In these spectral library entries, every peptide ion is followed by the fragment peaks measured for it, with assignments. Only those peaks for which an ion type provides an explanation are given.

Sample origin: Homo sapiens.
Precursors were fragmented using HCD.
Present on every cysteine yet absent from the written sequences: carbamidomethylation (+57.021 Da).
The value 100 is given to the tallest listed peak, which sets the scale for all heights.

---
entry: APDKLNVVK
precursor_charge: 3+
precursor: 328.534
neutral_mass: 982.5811
data:
  - {mz: 304.855, intensity: 100, ann: "y8³⁺"}
  - {mz: 456.779, intensity: 37, ann: "y8²⁺"}
  - {mz: 129.102, intensity: 32, ann: "y1-H2O"}
  - {mz: 408.252, intensity: 27, ann: "y7²⁺"}
  - {mz: 147.113, intensity: 25, ann: "y1"}
  - {mz: 572.374, intensity: 22, ann: "y5"}
  - {mz: 815.496, intensity: 18, ann: "y7"}
  - {mz: 130.086, intensity: 16, ann: "y1-NH3"}
  - {mz: 667.376, intensity: 16, ann: "int. PDKLNV"}
  - {mz: 246.181, intensity: 15, ann: "y2"}
  - {mz: 700.471, intensity: 13, ann: "y6"}
  - {mz: 459.293, intensity: 11, ann: "y4"}
  - {mz: 141.102, intensity: 9, ann: "a2"}
  - {mz: 350.739, intensity: 9, ann: "y6²⁺"}
  - {mz: 341.182, intensity: 5, ann: "int. PDK"}
  - {mz: 342.225, intensity: 5, ann: "y6-NH3²⁺"}
  - {mz: 345.250, intensity: 4, ann: "y3"}
  - {mz: 229.154, intensity: 4, ann: "y2-NH3"}
  - {mz: 568.309, intensity: 4, ann: "int. PDKLN"}
  - {mz: 228.170, intensity: 3, ann: "y2-H2O"}
  - {mz: 399.244, intensity: 3, ann: "y7-H2O²⁺"}
  - {mz: 313.186, intensity: 2, ann: "int. NVV"}
  - {mz: 399.740, intensity: 2, ann: "y7-NH3²⁺"}
  - {mz: 311.170, intensity: 2, ann: "b6-H2O²⁺"}
  - {mz: 471.255, intensity: 2, ann: "int. DKLN"}
  - {mz: 169.097, intensity: 2, ann: "b2"}
Posterior probability: 0.99

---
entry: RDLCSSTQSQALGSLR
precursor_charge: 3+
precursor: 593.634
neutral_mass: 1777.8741
data:
  - {mz: 616.378, intensity: 100, ann: "y6"}
  - {mz: 432.257, intensity: 97, ann: "y4"}
  - {mz: 545.340, intensity: 86, ann: "y5"}
  - {mz: 831.469, intensity: 74, ann: "y8"}
  - {mz: 744.437, intensity: 37, ann: "y7"}
  - {mz: 719.315, intensity: 35, ann: "b6"}
  - {mz: 820.363, intensity: 28, ann: "b7"}
  - {mz: 632.282, intensity: 25, ann: "b5"}
  - {mz: 948.422, intensity: 25, ann: "b8"}
  - {mz: 802.353, intensity: 18, ann: "b7-H2O"}
  - {mz: 701.304, intensity: 17, ann: "b6-H2O"}
  - {mz: 216.098, intensity: 17, ann: "int. QS"}
  - {mz: 175.119, intensity: 14, ann: "y1"}
  - {mz: 545.253, intensity: 14, ann: "b4"}
  - {mz: 401.681, intensity: 13, ann: "b7-H2O²⁺"}
  - {mz: 959.529, intensity: 12, ann: "y9"}
  - {mz: 617.779, intensity: 12, ann: "b11²⁺"}
  - {mz: 230.114, intensity: 12, ann: "int. TQ"}
  - {mz: 814.444, intensity: 11, ann: "y8-NH3"}
  - {mz: 518.231, intensity: 10, ann: "b9²⁺"}
  - {mz: 363.717, intensity: 10, ann: "y7-H2O²⁺"}
  - {mz: 727.412, intensity: 10, ann: "y7-NH3"}
  - {mz: 375.235, intensity: 10, ann: "y3"}
  - {mz: 509.227, intensity: 9, ann: "b9-H2O²⁺"}
  - {mz: 792.365, intensity: 9, ann: "a7"}
  - {mz: 1035.450, intensity: 8, ann: "b9"}
  - {mz: 691.315, intensity: 7, ann: "a6"}
  - {mz: 287.135, intensity: 6, ann: "int. SQA"}
  - {mz: 198.087, intensity: 6, ann: "int. QS-H2O"}
  - {mz: 471.262, intensity: 6, ann: "y9-H2O²⁺"}
  - {mz: 1017.444, intensity: 6, ann: "b9-H2O"}
  - {mz: 573.748, intensity: 5, ann: "b10-NH3²⁺"}
  - {mz: 614.271, intensity: 5, ann: "b5-H2O"}
  - {mz: 920.425, intensity: 5, ann: "a8"}
  - {mz: 604.283, intensity: 5, ann: "a5"}
  - {mz: 288.203, intensity: 5, ann: "y2"}
  - {mz: 1234.556, intensity: 5, ann: "b11"}
  - {mz: 212.103, intensity: 4, ann: "int. TQ-H2O"}
  - {mz: 608.778, intensity: 4, ann: "b11-H2O²⁺"}
Posterior probability: 0.99

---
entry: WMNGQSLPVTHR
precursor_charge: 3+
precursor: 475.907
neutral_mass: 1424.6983
data:
  - {mz: 609.346, intensity: 100, ann: "y5"}
  - {mz: 413.225, intensity: 26, ann: "y3"}
  - {mz: 175.119, intensity: 20, ann: "y1"}
  - {mz: 159.091, intensity: 16, ann: "Imm-W"}
  - {mz: 305.177, intensity: 15, ann: "y5²⁺"}
  - {mz: 512.294, intensity: 13, ann: "y4"}
  - {mz: 169.133, intensity: 11, ann: "int. PV-CO"}
  - {mz: 809.463, intensity: 5, ann: "y7"}
  - {mz: 592.321, intensity: 5, ann: "y5-NH3"}
  - {mz: 290.131, intensity: 4, ann: "a2"}
  - {mz: 197.128, intensity: 4, ann: "int. PV"}
  - {mz: 687.254, intensity: 4, ann: "b6-NH3"}
  - {mz: 110.072, intensity: 3, ann: "Imm-H"}
  - {mz: 300.129, intensity: 3, ann: "int. NGQ"}
  - {mz: 312.176, intensity: 3, ann: "y2"}
  - {mz: 722.431, intensity: 3, ann: "y6"}
  - {mz: 489.193, intensity: 3, ann: "b4"}
  - {mz: 600.224, intensity: 3, ann: "b5-NH3"}
  - {mz: 239.113, intensity: 3, ann: "int. TH"}
  - {mz: 172.071, intensity: 3, ann: "int. NG"}
  - {mz: 686.268, intensity: 3, ann: "b6-H2O"}
  - {mz: 318.127, intensity: 2, ann: "b2"}
  - {mz: 494.284, intensity: 2, ann: "y4-H2O"}
  - {mz: 396.198, intensity: 2, ann: "y3-NH3"}
  - {mz: 158.092, intensity: 2, ann: "y1-NH3"}
  - {mz: 472.164, intensity: 2, ann: "b4-NH3"}
  - {mz: 591.337, intensity: 2, ann: "y5-H2O"}
  - {mz: 435.235, intensity: 2, ann: "int. PVTH"}
  - {mz: 387.161, intensity: 2, ann: "int. NGQS"}
Posterior probability: 0.99

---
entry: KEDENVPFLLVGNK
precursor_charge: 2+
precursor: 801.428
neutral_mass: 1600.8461
data:
  - {mz: 887.534, intensity: 100, ann: "y8"}
  - {mz: 129.102, intensity: 51, ann: "y1-H2O"}
  - {mz: 318.177, intensity: 48, ann: "y3"}
  - {mz: 715.325, intensity: 42, ann: "b6"}
  - {mz: 417.245, intensity: 31, ann: "y4"}
  - {mz: 1185.614, intensity: 23, ann: "b10"}
  - {mz: 1072.532, intensity: 21, ann: "b9"}
  - {mz: 687.330, intensity: 21, ann: "a6"}
  - {mz: 530.329, intensity: 18, ann: "y5"}
  - {mz: 792.917, intensity: 18, ann: "precursor-NH3²⁺"}
  - {mz: 698.297, intensity: 18, ann: "b6-NH3"}
  - {mz: 240.134, intensity: 16, ann: "b2-H2O"}
  - {mz: 599.231, intensity: 16, ann: "b5-NH3"}
  - {mz: 1284.680, intensity: 15, ann: "b11"}
  - {mz: 1473.762, intensity: 14, ann: "y13"}
  - {mz: 1344.717, intensity: 14, ann: "y12"}
  - {mz: 147.113, intensity: 13, ann: "y1"}
  - {mz: 261.155, intensity: 13, ann: "y2"}
  - {mz: 959.449, intensity: 13, ann: "b8"}
  - {mz: 373.172, intensity: 12, ann: "b3"}
  - {mz: 1100.646, intensity: 12, ann: "y10"}
  - {mz: 570.364, intensity: 11, ann: "int. PFLLV"}
  - {mz: 358.212, intensity: 11, ann: "int. PFL"}
  - {mz: 986.608, intensity: 10, ann: "y9"}
  - {mz: 1229.685, intensity: 9, ann: "y11"}
  - {mz: 643.417, intensity: 8, ann: "y6"}
  - {mz: 258.144, intensity: 8, ann: "b2"}
  - {mz: 870.511, intensity: 7, ann: "y8-NH3"}
  - {mz: 616.259, intensity: 6, ann: "b5"}
  - {mz: 502.213, intensity: 6, ann: "b4"}
  - {mz: 697.314, intensity: 5, ann: "b6-H2O"}
  - {mz: 792.422, intensity: 5, ann: "precursor-H2O²⁺"}
Posterior probability: 0.99

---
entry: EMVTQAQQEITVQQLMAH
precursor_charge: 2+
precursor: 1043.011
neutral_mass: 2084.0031
data:
  - {mz: 927.470, intensity: 100, ann: "y8"}
  - {mz: 1040.543, intensity: 52, ann: "y9"}
  - {mz: 727.356, intensity: 51, ann: "y6"}
  - {mz: 1496.739, intensity: 48, ann: "y13"}
  - {mz: 1169.599, intensity: 45, ann: "y10"}
  - {mz: 710.332, intensity: 40, ann: "y6-NH3"}
  - {mz: 1408.692, intensity: 40, ann: "y12-NH3"}
  - {mz: 261.091, intensity: 39, ann: "b2"}
  - {mz: 360.158, intensity: 38, ann: "b3"}
  - {mz: 826.427, intensity: 25, ann: "y7"}
  - {mz: 156.077, intensity: 23, ann: "y1"}
  - {mz: 358.155, intensity: 20, ann: "y3"}
  - {mz: 1298.660, intensity: 20, ann: "y11 13C"}
  - {mz: 227.114, intensity: 18, ann: "y2"}
  - {mz: 230.113, intensity: 18, ann: "int. TQ"}
  - {mz: 571.250, intensity: 17, ann: "b5-H2O"}
  - {mz: 1297.660, intensity: 17, ann: "y11"}
  - {mz: 443.196, intensity: 14, ann: "b4-H2O"}
  - {mz: 461.205, intensity: 14, ann: "b4"}
  - {mz: 582.271, intensity: 13, ann: "y5-NH3"}
  - {mz: 599.303, intensity: 12, ann: "y5"}
  - {mz: 233.096, intensity: 10, ann: "a2"}
  - {mz: 201.124, intensity: 10, ann: "int. VT"}
  - {mz: 200.102, intensity: 9, ann: "int. QA"}
  - {mz: 328.161, intensity: 9, ann: "int. QAQ"}
Posterior probability: 0.99